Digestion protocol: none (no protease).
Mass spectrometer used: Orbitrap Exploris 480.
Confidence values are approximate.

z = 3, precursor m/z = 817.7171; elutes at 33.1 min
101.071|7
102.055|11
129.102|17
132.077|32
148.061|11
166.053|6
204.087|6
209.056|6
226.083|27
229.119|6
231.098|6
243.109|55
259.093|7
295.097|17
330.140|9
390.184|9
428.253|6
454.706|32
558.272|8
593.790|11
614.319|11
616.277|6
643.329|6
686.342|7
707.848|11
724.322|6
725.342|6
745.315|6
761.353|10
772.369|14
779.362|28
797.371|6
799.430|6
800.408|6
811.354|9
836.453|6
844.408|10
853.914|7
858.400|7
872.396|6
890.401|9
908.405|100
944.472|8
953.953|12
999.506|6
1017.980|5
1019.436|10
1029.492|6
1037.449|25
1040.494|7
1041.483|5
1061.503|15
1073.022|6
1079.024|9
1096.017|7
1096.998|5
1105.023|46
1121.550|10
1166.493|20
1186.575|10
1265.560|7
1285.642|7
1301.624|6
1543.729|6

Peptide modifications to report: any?
Yes; oxidation on M21.

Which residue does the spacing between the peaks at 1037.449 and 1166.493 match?
The two peaks differ by 129.044; this matches glutamate (E), residue mass 129.043.

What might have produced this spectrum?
{"NQSSQAELKEAVEEPSSKDVM[Oxidation]E": "99%"}

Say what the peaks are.
Q immonium (101.07); E immonium (102.06); y1 (148.06); b2-NH3 (226.08); int VE (229.12); y2-CH4SO (231.10); b2 (243.11); int EE (259.09); y2 (295.10); b3 (330.14); int KEAV (428.25); y8²⁺ (454.71); b10²⁺ (558.27); b11²⁺ (593.79); int PSSKDV (614.32); b6 (616.28); b12²⁺ (643.33); b13²⁺ (707.85); y6 (724.32); b7 (745.32); b14²⁺ (772.37); y14²⁺ (797.37); y7 (811.35); y8-CH4SO (844.41); y15²⁺ (853.91); b8 (858.40); y8-H2O (890.40); y8 (908.41); y17²⁺ (953.95); y18²⁺ (1017.98); y9-H2O (1019.44); b19²⁺ (1029.49); y9 (1037.45); y19²⁺ (1061.50); y20-CH4SO²⁺ (1073.02); b20²⁺ (1079.02); y20-H2O²⁺ (1096.02); y20²⁺ (1105.02); y10 (1166.49); b11 (1186.58); y11 (1265.56); b12 (1285.64); b14 (1543.73)

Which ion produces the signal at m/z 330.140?
That's b3 at m/z 330.140, in other words the first 3 residues (NQS), charge 1+.

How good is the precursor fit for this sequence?
The calculated m/z is 817.7112, so the error is +7.2 ppm.

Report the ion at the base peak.
mz=908.405; ion=y8; description=the last 8 residues (PSSKDVME), charge 1+

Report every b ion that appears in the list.
b2, b3, b6, b7, b8, b10, b11, b12, b13, b14, b19 and b20.